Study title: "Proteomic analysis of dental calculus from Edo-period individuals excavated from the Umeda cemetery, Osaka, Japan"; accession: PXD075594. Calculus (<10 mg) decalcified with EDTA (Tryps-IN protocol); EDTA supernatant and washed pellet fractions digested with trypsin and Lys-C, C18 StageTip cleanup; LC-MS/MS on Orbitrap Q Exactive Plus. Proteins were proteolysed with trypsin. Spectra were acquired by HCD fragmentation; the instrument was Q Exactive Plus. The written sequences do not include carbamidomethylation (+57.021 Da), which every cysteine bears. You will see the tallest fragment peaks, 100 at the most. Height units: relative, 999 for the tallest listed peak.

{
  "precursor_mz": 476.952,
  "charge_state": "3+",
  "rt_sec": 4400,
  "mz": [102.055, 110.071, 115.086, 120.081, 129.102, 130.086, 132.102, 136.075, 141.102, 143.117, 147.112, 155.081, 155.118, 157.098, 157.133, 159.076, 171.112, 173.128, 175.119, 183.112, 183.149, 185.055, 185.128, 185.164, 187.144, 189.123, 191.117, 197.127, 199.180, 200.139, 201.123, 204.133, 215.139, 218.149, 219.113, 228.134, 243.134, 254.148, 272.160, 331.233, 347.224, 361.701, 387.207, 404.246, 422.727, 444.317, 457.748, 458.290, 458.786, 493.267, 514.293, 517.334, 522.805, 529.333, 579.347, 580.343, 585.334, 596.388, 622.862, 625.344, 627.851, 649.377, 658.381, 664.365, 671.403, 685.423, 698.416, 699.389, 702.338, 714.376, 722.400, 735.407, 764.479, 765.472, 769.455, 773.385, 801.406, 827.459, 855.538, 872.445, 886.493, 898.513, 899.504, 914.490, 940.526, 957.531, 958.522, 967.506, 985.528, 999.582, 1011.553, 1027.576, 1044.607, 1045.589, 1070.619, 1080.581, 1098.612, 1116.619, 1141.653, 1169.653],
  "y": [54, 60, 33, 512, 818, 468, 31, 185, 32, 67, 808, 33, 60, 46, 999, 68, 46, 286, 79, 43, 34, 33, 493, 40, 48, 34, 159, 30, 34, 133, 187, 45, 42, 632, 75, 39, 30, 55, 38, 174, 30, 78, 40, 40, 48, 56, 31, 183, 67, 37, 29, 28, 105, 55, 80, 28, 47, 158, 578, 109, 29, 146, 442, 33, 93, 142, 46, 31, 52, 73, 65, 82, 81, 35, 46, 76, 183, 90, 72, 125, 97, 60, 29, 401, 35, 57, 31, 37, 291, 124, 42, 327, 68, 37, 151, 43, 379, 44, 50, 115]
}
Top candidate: LASLESREVLLAK
Match confidence: 99%
Modifications: none | Molecular formula: C63H113N17O20 | Cleavages seen: 8 of 12 | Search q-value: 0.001
Ion assignments:
- 102.055: E immonium
- 129.102: y1-H2O
- 130.086: y1-NH3
- 147.112: y1
- 157.133: a2
- 159.076: int(AS)
- 185.128: b2
- 200.139: y2-H2O
- 201.123: y2-NH3
- 215.139: int(LE-CO)
- 218.149: y2
- 243.134: int(LE)
- 254.148: b3-H2O
- 272.160: b3
- 331.233: y3
- 444.317: y4
- 493.267: b9(2+)
- 522.805: y9(2+)
- 579.347: y10(2+)
- 622.862: y11(2+)
- 649.377: y12-H2O(2+)
- 658.381: y12(2+)
- 957.531: a9
- 985.528: b9
- 1027.576: y9-NH3
- 1044.607: y9
- 1070.619: a10
- 1098.612: b10